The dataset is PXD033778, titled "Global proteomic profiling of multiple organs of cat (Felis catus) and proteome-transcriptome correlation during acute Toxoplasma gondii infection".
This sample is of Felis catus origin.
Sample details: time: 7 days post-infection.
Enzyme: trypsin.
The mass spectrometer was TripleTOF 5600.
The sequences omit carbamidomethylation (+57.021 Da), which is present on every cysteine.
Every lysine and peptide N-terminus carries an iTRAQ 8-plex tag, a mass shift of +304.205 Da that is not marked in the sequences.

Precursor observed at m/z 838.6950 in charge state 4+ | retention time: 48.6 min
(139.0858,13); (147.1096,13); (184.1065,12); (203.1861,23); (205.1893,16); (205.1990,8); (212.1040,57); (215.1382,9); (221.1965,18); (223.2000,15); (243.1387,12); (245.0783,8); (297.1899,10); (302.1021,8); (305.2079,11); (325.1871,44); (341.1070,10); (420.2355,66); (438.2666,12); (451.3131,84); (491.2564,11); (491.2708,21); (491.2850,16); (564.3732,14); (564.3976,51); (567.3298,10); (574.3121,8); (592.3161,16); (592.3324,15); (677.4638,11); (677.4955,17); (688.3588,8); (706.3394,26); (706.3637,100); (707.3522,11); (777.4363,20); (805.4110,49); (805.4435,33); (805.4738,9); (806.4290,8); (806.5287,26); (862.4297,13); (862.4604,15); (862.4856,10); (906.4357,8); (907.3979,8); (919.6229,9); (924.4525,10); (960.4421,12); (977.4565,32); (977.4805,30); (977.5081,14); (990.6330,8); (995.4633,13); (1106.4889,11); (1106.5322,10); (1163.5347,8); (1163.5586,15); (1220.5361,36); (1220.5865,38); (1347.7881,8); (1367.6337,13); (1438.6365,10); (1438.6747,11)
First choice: DATNVGDEGGFAPNILENNEALELLK
Conf.: high
Close rivals: none in contention
Precursor mass error: +1.6 ppm
Backbone bonds with an ion: 19 of 25
From protein: Beta-enolase (ENO3, A0ABI7ZTA7)
Residues: 209-234
Measured neutral mass: 3350.751 Da
What each peak is:
y1 451.3131
y2 564.3976
y3 677.4955
y4 806.5287
y5 919.6229
y6 990.6330
y9 1347.7881
b1 420.2355
b2 491.2708
b3 592.3324
b4 706.3637
b5 805.4435
b6 862.4604
b7 977.4805
b8 1106.5322
b9 1163.5586
b10 1220.5865
b11 1367.6337
b12 1438.6747
b3-H2O 574.3121
b4-H2O 688.3588
b7-NH3 960.4421
a5 777.4363
internal PN-CO 184.1065
internal PN 212.1040
internal DE 245.0783
internal PNI 325.1871